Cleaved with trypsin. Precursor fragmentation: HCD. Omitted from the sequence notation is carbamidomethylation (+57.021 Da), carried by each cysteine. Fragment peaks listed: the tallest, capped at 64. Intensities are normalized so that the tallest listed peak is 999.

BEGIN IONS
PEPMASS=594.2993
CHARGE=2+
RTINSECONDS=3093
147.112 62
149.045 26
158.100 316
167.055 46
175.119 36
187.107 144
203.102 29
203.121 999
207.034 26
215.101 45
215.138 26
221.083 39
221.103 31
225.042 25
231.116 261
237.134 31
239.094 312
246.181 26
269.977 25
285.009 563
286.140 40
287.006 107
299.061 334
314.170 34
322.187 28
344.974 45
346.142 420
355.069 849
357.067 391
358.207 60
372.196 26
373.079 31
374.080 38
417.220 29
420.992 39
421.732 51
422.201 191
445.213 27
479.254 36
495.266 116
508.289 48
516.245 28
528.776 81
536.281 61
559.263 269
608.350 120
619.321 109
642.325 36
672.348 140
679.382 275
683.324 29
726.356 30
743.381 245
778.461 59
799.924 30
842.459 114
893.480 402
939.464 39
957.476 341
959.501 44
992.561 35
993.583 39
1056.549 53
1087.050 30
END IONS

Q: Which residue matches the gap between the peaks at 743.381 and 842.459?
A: The residue matching the gap of 99.078 is valine (V), residue mass 99.068.

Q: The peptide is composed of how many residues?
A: It contains 10 residues.

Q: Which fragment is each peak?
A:
147.112 → y1
422.201 → y3
559.263 → y4
672.348 → y5
743.381 → y6
372.196 → y6 2+
842.459 → y7
421.732 → y7 2+
957.476 → y8
1056.549 → y9
528.776 → y9 2+
231.116 → b2
346.142 → b3
445.213 → b4
516.245 → b5
358.207 → y3-CH4SO
495.266 → y4-CH4SO
608.350 → y5-CH4SO
679.382 → y6-CH4SO
726.356 → y6-NH3
893.480 → y8-CH4SO
939.464 → y8-H2O
203.121 → a2
286.140 → DVA internal
314.170 → VDV internal
322.187 → ALH internal

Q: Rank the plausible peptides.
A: MVDVALHM(ox)QK - 99%

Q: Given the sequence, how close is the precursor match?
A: Theoretical m/z 594.2992; mass error +0.2 ppm.